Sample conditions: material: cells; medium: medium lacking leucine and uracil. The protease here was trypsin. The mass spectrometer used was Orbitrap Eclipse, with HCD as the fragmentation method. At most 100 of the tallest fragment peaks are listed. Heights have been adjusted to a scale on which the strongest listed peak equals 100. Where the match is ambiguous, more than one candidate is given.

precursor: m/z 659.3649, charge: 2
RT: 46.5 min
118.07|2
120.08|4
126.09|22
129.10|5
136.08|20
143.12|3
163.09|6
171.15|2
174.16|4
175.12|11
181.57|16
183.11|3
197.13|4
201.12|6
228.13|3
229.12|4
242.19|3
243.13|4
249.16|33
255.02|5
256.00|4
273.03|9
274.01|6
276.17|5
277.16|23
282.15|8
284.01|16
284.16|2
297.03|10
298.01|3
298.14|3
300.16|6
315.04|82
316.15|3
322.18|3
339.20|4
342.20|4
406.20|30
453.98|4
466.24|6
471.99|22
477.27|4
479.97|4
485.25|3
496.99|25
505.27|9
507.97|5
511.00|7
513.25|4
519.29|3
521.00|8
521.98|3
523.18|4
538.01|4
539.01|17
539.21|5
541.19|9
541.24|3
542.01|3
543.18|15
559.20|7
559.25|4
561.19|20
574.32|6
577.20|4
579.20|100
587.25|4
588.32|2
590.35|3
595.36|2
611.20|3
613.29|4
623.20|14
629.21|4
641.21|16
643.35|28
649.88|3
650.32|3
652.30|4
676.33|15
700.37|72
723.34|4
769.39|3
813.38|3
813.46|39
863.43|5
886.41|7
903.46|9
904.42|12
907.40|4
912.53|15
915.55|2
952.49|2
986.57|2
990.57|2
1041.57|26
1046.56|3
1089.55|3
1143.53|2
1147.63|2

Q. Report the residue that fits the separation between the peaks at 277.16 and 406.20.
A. Gap 129.04: glutamate (E), residue mass 129.04.

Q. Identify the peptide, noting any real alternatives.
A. YIEVLGPGSK[+42.0106]GR (confidence 0.99)

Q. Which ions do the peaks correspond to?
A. y7 at 700.37 | y8 at 813.46 | a2 at 249.16 | b3 at 406.20 | y6 at 643.35 | y10 at 1041.57 | b2 at 277.16 | imm K(ac)-NH3 at 126.09 | imm Y at 136.08 | y9 at 912.53 | y1 at 175.12 | b4 at 505.27 | IEV internal at 342.20 | a4 at 477.27 | y6^2 at 322.18 | imm K(ac) at 143.12